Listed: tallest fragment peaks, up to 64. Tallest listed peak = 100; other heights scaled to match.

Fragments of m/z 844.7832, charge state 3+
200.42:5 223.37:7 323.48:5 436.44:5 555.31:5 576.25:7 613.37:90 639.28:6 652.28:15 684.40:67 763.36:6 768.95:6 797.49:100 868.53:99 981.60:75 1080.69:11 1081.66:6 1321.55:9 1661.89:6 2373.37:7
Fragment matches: b11++ (576.25); y5 (613.37); y6 (684.40); y7 (797.49); y8 (868.53); y9 (981.60); y10 (1080.69); b13-H2O (1321.55)
Proposed peptide: NDELGHAGEVETSLVLAIAPELVR (good, 90%)
Chemical formula: C110H182N30O38; Calculated mass: 2531.3231 Da; Precursor mass error: +1.8 ppm; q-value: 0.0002; From protein: Putative creatinine amidohydrolase (NVIE_0897, A0A060HPF5); Location: 144-167; Residues the ladder does not order: N1-E11, T12-L14, P20-R24

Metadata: Taxonomy: Nitrososphaera viennensis EN76. Experimental condition: strain: EN76; material: cells; treatment: copper limitation (TETA chelator); time: 13 days; extract: TRIzol protein extract. Peptides were produced with trypsin as the protease. These spectra were measured on Q Exactive Plus. Multiply charged fragments may be listed at their singly charged m/z, since the data were charge-deconvoluted.